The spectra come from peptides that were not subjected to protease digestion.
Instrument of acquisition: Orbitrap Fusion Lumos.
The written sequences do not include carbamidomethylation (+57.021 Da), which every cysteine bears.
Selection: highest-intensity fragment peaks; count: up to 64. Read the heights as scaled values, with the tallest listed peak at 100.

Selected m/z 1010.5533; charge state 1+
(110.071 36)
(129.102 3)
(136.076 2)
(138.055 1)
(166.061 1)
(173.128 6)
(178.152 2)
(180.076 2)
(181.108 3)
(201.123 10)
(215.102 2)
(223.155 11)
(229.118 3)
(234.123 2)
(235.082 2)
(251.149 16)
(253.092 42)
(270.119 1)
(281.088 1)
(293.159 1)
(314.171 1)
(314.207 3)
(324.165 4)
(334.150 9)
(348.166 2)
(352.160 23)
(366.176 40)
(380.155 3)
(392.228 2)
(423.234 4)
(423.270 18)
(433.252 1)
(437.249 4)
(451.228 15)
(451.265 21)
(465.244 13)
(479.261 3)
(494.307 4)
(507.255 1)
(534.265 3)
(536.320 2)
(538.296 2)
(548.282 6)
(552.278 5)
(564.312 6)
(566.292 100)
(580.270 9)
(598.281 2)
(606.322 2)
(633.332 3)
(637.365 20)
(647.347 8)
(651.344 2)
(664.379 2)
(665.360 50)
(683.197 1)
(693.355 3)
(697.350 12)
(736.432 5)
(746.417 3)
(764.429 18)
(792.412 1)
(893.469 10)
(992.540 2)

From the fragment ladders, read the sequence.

Precursor at m/z 1010.5533 and 1+, hence neutral mass 1009.546 Da.

b-ion ladder, read starting at the N-terminus, from a single proton (1.007):
b2 201.123: +200.116 = a gap that may be L/I + S, or T + V (this step gives no order)
b3 314.207: +113.084 = L/I
b4 451.265: +137.058 = H
b5 566.292: +115.027 = D
b6 665.360: +99.068 = V
b7 764.429: +99.069 = V
b8 893.469: +129.040 = E
What remains between the final b ion and the whole peptide (MH+, less water)? 99.07 = V

Partial sequence: <gap 200.116>LHDVVEV. Each L may be isoleucine.

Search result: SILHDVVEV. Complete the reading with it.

- SI: calculated 200.116, observed 200.116
Total: 1009.544 Da calculated, 1009.546 Da from the precursor.

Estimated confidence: 99%
Ion assignments: {"110.071": "imm H", "173.128": "a2", "201.123": "b2", "215.102": "internal DV", "223.155": "internal LH-28", "229.118": "y2-18", "251.149": "internal LH", "253.092": "internal HD", "314.171": "internal DVV", "314.207": "b3", "352.160": "internal HDV", "366.176": "internal LHD", "423.270": "a4", "433.252": "b4-18", "451.228": "internal HDVV", "451.265": "b4", "465.244": "internal LHDV", "479.261": "internal ILHD", "538.296": "a5", "548.282": "b5-18", "566.292": "b5", "637.365": "a6", "647.347": "b6-18", "665.360": "b6", "697.350": "y6", "736.432": "a7", "746.417": "b7-18", "764.429": "b7", "893.469": "b8", "992.540": "p-18"}